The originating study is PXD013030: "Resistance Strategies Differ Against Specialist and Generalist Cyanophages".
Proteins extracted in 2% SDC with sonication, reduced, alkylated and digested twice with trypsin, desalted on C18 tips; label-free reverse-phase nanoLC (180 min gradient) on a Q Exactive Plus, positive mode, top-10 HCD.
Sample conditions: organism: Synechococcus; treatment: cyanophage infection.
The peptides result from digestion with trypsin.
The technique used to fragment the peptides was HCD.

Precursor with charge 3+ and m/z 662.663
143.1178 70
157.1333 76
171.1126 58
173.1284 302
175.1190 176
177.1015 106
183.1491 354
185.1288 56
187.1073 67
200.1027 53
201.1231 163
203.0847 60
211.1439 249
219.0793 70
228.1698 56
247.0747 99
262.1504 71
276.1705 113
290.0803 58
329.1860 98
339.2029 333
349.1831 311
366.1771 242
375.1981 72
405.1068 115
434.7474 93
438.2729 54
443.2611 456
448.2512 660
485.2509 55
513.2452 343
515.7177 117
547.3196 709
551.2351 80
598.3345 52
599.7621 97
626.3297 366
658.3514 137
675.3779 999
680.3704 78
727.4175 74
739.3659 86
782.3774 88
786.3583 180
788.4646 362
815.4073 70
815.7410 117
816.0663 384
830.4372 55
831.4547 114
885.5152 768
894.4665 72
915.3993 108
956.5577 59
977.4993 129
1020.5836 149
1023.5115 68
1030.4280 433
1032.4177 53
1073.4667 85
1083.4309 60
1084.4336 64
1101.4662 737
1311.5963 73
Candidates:
1) DLHFIC[Carbamidomethyl]EDAPLQVVSSR: confident
Molecular formula: C86H136N24O28S; Precursor neutral mass: 1984.967 Da; Order not fixed by the main ion series: D1-H3
Peak assignments:
175.1190  y1
183.1491  internal PL-CO
187.1073  internal VS
201.1231  a2
211.1439  internal PL
262.1504  y2
290.0803  internal C[Carbamidomethyl]E
329.1860  y6-H2O++
339.2029  internal PLQ
349.1831  y3
366.1771  b3
405.1068  internal C[Carbamidomethyl]ED
434.7474  y8-NH3++
438.2729  internal PLQV
443.2611  y8++
448.2512  y4
485.2509  a4
513.2452  b4
515.7177  b8++
547.3196  y5
551.2351  b9++
598.3345  a5
599.7621  b10++
626.3297  b5
658.3514  y6-NH3
675.3779  y6
786.3583  b6
788.4646  y7
885.5152  y8
915.3993  b7
956.5577  y9
1030.4280  b8
1073.4667  a9
1101.4662  b9
1311.5963  b11